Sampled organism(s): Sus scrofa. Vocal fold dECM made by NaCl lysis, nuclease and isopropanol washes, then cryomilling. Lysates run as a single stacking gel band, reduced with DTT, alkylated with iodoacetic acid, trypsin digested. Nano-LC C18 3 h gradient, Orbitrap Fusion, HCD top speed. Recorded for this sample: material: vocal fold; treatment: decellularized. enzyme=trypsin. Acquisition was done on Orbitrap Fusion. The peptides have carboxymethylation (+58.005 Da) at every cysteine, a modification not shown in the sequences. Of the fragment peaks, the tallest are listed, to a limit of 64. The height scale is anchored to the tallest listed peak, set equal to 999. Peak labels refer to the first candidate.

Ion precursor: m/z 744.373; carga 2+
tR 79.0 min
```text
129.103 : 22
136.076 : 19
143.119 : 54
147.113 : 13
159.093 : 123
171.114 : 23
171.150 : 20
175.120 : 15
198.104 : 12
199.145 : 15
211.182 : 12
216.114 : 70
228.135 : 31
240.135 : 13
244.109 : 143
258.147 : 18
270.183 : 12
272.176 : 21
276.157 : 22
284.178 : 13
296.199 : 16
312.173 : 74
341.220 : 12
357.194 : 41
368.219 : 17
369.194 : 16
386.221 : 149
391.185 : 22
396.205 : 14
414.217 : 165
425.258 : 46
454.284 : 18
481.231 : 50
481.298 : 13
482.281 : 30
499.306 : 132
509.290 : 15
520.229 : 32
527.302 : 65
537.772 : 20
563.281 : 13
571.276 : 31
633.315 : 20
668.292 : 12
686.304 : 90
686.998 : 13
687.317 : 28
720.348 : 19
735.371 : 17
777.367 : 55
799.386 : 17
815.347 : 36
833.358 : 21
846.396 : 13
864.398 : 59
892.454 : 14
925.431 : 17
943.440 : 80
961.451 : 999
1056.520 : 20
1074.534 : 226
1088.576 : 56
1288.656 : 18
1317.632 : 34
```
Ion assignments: 147.113 y1, 276.157 y2, 391.185 y3, 520.229 y4, 633.315 y5, 720.348 y6, 777.367 y7, 864.398 y8, 961.451 y9, 481.231 y9++, 1074.534 y10, 537.772 y10++, 1317.632 y12, 171.114 b2, 228.135 b3, 414.217 b4, 527.302 b5, 129.103 y1-H2O, 258.147 y2-H2O, 846.396 y8-H2O, 943.440 y9-H2O, 1056.520 y10-H2O, 396.205 b4-H2O, 509.290 b5-H2O, 143.119 a2, 386.221 a4, 499.306 a5, 735.371 precursor-H2O++, 216.114 internal-GW-CO, 244.109 internal-GW, 357.194 internal-IGW, 571.276 internal-PSGSLE, 159.093 W immonium
Candidates:
1. GIGWLPSGSLEDEK (99%)
Chemical formula: C66H102N16O23
Calculated mass: 1486.7304 Da
Matched intensity: 79%
Bond coverage: 12 of 13
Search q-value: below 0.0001
Precursor neutral mass: 1486.731 Da